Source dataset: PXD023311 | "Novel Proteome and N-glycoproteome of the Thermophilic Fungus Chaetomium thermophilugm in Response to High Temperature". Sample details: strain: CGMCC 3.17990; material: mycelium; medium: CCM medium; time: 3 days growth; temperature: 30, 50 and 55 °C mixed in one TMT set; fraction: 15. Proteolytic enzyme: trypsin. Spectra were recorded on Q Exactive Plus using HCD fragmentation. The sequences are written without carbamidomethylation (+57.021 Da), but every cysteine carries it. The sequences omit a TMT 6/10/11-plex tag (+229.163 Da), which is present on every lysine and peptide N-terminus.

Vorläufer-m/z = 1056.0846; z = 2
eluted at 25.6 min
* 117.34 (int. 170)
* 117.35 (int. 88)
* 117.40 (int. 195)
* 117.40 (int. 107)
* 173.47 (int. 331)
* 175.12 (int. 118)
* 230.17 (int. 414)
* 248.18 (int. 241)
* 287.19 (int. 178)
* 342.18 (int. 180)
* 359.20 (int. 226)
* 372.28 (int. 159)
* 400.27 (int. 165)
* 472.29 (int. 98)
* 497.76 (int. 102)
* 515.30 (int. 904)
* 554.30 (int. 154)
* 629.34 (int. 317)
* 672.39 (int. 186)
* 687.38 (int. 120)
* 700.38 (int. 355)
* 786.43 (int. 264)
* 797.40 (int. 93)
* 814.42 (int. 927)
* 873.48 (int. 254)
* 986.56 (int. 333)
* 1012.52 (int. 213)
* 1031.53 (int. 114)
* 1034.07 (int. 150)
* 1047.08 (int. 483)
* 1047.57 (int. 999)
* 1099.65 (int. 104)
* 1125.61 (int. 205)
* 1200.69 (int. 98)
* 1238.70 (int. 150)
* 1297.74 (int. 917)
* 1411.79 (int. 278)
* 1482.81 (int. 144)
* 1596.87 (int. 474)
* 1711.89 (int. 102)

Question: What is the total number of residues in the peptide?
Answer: 18 residues in total.

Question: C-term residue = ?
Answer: Arginine, written R.

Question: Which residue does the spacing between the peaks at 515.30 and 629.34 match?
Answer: gap=114.04; residue=asparagine (N); residue mass=114.04

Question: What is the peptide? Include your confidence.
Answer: GLDNANPTILSVSQLPSR
Reliability: 0.99

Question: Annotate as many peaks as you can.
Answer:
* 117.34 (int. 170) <?>
* 117.35 (int. 88) <?>
* 117.40 (int. 195) <?>
* 117.40 (int. 107) <?>
* 173.47 (int. 331) <?>
* 175.12 (int. 118) <y1>
* 230.17 (int. 414) <cleaved tag>
* 248.18 (int. 241) <?>
* 287.19 (int. 178) <b1>
* 342.18 (int. 180) <y3-NH3>
* 359.20 (int. 226) <y3>
* 372.28 (int. 159) <a2>
* 400.27 (int. 165) <b2>
* 472.29 (int. 98) <y4>
* 497.76 (int. 102) <?>
* 515.30 (int. 904) <b3>
* 554.30 (int. 154) <?>
* 629.34 (int. 317) <b4>
* 672.39 (int. 186) <a5>
* 687.38 (int. 120) <y6>
* 700.38 (int. 355) <b5>
* 786.43 (int. 264) <a6>
* 797.40 (int. 93) <b6-NH3>
* 814.42 (int. 927) <b6>
* 873.48 (int. 254) <y8>
* 986.56 (int. 333) <y9>
* 1012.52 (int. 213) <b8>
* 1031.53 (int. 114) <?>
* 1034.07 (int. 150) <?>
* 1047.08 (int. 483) <precursor-H2O^2+>
* 1047.57 (int. 999) <precursor-NH3^2+>
* 1099.65 (int. 104) <y10>
* 1125.61 (int. 205) <b9>
* 1200.69 (int. 98) <y11>
* 1238.70 (int. 150) <b10>
* 1297.74 (int. 917) <y12>
* 1411.79 (int. 278) <y13>
* 1482.81 (int. 144) <?>
* 1596.87 (int. 474) <y15>
* 1711.89 (int. 102) <y16>